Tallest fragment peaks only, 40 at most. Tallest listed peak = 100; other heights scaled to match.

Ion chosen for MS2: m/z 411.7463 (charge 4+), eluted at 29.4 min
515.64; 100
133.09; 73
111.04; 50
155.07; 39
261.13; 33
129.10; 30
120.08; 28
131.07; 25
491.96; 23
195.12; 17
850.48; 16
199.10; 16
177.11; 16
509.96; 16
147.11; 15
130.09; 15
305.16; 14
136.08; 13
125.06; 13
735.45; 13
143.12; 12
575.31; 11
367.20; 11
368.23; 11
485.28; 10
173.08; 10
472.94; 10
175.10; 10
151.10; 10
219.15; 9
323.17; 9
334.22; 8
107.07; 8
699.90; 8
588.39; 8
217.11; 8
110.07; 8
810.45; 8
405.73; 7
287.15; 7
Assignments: 515.64 [y13^3] | 129.10 [y1-H2O] | 120.08 [immonium F] | 491.96 [y12^3] | 850.48 [y7] | 147.11 [y1] | 130.09 [y1-NH3] | 735.45 [y6] | 143.12 [a2] | 368.23 [y6^2] | 485.28 [internal-AERK] | 151.10 [y3-H2O^2] | 588.39 [y5]
Peptide candidates:
1. VAERKPLDFLRTAK: 0.90
Modifications: none | Explained intensity: 39% | Backbone bonds with an ion: 6 of 13 | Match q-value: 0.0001 | Taxon: Saccharomyces cerevisiae | Precursor neutral mass: 1642.956 Da | Stretches of unproven order: E3-L7, L10-A13

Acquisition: Derived from Saccharomyces cerevisiae. Sample details: material: mitochondria; method: Orbitrap Exploris 480, DDA positive mode. Protein cleavage by trypsin.